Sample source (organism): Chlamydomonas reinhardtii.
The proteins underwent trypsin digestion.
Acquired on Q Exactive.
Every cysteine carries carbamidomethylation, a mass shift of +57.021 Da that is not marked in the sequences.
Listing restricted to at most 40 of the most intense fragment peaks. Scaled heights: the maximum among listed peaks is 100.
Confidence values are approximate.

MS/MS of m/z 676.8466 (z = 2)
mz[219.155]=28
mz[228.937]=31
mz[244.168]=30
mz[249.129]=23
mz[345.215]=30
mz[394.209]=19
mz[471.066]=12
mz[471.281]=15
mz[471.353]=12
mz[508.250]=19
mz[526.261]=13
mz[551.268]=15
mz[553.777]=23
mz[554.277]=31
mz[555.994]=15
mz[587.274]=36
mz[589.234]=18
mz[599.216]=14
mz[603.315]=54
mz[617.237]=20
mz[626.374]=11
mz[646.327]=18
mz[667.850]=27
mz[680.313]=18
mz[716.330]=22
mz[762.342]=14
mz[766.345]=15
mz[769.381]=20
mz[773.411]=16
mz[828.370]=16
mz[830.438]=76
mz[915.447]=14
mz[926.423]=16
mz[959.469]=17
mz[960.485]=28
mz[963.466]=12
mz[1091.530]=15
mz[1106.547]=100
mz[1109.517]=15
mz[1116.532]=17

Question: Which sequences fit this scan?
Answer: FVFEGEGNKTPK (confident)

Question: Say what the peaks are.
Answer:
244.168: y2
345.215: y3
394.209: b3
553.777: y10++
554.277: y10++ isotope
603.315: y11++
626.374: y6-H2O
667.850: parent-H2O++
766.345: b7
773.411: y7
830.438: y8
959.469: y9
1091.530: b10-H2O
1106.547: y10
1109.517: b10